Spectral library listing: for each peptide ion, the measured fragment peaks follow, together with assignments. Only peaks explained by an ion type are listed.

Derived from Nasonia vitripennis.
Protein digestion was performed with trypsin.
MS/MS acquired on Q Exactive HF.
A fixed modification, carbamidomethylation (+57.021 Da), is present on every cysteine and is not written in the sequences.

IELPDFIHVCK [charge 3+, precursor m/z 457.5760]
102.055	8	Imm-E
110.071	13	Imm-H
120.081	35	Imm-F
129.102	22	y1-H2O
130.086	12	y1-NH3
147.112	23	y1
185.091	11	PD-CO internal
213.087	33	PD internal
215.139	100	a2
225.121	3	b2-H2O
243.133	65	b2
307.143	28	y2
326.169	3	LPD internal
360.155	17	PDF internal
402.216	3	y6++
406.210	17	y3
459.726	3	y7++
497.284	3	FIHV internal
499.245	6	y8-H2O++
508.254	92	y8++
513.242	6	DFIH internal
543.272	31	y4
564.792	9	y9++
610.297	14	PDFIH internal
656.354	12	y5
709.362	13	PDFIHV internal
803.424	25	y6
918.448	32	y7
1015.504	29	y8
Assignment confidence: secure